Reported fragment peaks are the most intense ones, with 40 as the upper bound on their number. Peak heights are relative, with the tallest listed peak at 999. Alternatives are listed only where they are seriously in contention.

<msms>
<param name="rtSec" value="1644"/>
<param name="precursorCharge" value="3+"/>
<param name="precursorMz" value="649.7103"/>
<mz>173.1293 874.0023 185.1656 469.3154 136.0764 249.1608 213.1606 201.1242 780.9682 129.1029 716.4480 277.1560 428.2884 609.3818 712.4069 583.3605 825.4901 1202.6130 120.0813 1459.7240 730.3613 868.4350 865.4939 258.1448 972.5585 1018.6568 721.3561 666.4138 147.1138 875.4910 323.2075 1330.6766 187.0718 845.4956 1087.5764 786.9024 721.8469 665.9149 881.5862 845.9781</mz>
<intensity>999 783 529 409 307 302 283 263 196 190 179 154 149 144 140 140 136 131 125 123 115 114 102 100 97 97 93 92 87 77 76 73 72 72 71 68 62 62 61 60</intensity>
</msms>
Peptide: SLGEETIAQHLARIPLAK (confidence 99%)
Modifications: none
Chemical formula: C86H147N25O26
Calculated monoisotopic mass: 1946.0949 Da
Precursor error: +7.3 ppm
Intensity explained: 51%
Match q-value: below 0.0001
Source protein: 2-iminoacetate synthase (DEACI_0836, A0A8S0WLT5)
Species: Acididesulfobacillus acetoxydans
Residues the ladder does not order: S1-L2, A8-Q9, L11-I14, P15-L16
Labelled peaks: 147.1138 y1 +K; 428.2884 y4 +PLA; 881.5862 y8; 1018.6568 y9 +H; 609.3818 y11++ +AQ; 665.9149 y12++ +I; 716.4480 y13++ +T; 780.9682 y14++ +E; 845.4956 y15++ +E; 874.0023 y16++ +G; 201.1242 b2 +SL; 258.1448 b3 +G; 730.3613 b7; 865.4939 b16++; 129.1029 y1-H2O; 173.1293 a2; 187.0718 internal GE; 666.4138 y12++ 13C
Likely also present: VLYIEQDDFLENPPKK (3+, m/z 650.01): 213.1606 b2; 469.3154 y4; 583.3605 y5; 712.4069 y6; 825.4901 y7; 972.5585 y8; 1087.5764 y9; 1202.6130 y10; 1330.6766 y11

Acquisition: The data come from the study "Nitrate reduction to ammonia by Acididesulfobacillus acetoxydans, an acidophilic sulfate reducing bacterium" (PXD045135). Species: Acididesulfobacillus acetoxydans. Conditions of this sample: strain: DSM 29876; material: cells; medium: anoxic basal medium with glycerol and yeast extract; time: mid-exponential phase; treatment: sulfate as electron acceptor (20 mM sulfate). Protease: trypsin. Run on Orbitrap Exploris 480, fragmented with HCD.